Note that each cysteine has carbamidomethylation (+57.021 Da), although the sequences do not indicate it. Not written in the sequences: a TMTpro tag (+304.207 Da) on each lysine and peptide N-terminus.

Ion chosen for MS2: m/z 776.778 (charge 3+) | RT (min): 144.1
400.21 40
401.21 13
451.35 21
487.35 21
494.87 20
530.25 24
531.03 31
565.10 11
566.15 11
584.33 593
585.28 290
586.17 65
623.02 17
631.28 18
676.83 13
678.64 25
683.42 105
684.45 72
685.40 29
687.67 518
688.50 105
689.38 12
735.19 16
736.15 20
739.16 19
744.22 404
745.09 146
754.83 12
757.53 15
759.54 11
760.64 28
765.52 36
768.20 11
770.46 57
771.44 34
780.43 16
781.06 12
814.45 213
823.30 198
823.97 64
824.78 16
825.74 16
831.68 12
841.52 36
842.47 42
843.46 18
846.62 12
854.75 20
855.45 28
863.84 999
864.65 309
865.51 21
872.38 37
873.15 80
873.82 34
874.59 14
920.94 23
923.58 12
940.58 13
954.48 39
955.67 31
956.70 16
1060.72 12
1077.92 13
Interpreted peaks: y3 +PQR (400.21); y4 +S (487.35); y5 +P (584.33); y6 +V (683.42); y7 +S (770.46); y8 +A (841.52); y9 +L (954.48); b5 (760.64); b11²⁺ (687.67); b12²⁺ +L (744.22); b14²⁺ +AS (823.30); b15²⁺ +V (873.15); b14-H2O²⁺ (814.45); b15-H2O²⁺ (863.84); y3 iso1 (401.21); y5 iso1 (585.28); y7 iso1 (771.44)
Proposed sequence: ITVAALDASN[+0.9840]LLASVPSPQR
Confidence: uncertain
Also possible: ITVAALDASNLLASVPSPQR at M+1 [outside chance]
The 1 Da shift has two readings: isotope or deamidation.
Protein: Chondroitin sulfate proteoglycan 4 (CSPG4, Q6UVK1)

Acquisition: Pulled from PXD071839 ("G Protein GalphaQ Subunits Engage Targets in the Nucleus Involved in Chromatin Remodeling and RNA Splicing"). The sample was obtained from Homo sapiens. Conditions of this sample: strain: HEK293A; material: cells; extract: streptavidin pulldown of biotinylated proteins; multiplexed conditions: Galphaq(Q209L)-TurboID, Galphaq(wild type)-TurboID, TurboID-CaaX control. The proteins underwent trypsin digestion. Fragmentation: CID; instrument: Orbitrap Fusion. The fragment scans are low resolution (about ±0.5 m/z).